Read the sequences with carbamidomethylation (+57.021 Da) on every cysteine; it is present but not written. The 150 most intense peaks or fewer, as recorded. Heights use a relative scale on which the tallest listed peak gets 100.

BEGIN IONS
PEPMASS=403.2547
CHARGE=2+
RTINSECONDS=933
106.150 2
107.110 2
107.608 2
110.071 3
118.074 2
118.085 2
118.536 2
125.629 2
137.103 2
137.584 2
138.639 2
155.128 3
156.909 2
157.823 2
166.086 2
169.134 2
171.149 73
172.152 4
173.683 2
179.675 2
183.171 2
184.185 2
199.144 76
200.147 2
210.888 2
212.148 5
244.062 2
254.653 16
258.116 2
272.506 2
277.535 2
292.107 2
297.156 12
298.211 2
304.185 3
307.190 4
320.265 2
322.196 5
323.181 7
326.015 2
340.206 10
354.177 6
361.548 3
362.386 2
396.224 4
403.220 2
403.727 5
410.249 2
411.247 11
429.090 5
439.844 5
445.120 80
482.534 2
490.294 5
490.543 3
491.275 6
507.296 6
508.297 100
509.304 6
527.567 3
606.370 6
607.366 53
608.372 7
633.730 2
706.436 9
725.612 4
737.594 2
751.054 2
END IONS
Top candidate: VVVPAQGK[Label:13C(6)15N(2)]
Posterior probability: 99%
Formula: C30[13C]6H64N8[15N]2O10
Bonds covered: 7 of 7
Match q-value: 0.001
Source protein: Isocitrate dehydrogenase [NADP] (icd, P08200)
Organism: Escherichia coli
Peaks accounted for: 155.128 y1 +K[Label:13C(6)15N(2)], 212.148 y2 +G, 340.206 y3 +Q, 411.247 y4 +A, 508.297 y5 +P, 254.653 y5(2+), 607.366 y6 +V, 304.185 y6(2+), 706.436 y7 +V, 199.144 b2 +VV, 298.211 b3 +V, 322.196 y3-H2O, 323.181 y3-NH3, 491.275 y5-NH3, 171.149 a2, 297.156 PAQ internal, 354.177 PAQG internal, 396.224 VPAQ internal, 172.152 a2 13C, 200.147 b2 13C, 509.304 y5 13C, 608.372 y6 13C

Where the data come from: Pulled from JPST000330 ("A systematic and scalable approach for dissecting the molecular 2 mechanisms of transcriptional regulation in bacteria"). The origin of the sample is Escherichia coli. The proteins had been digested by trypsin. Acquisition: HCD on LTQ Orbitrap Elite.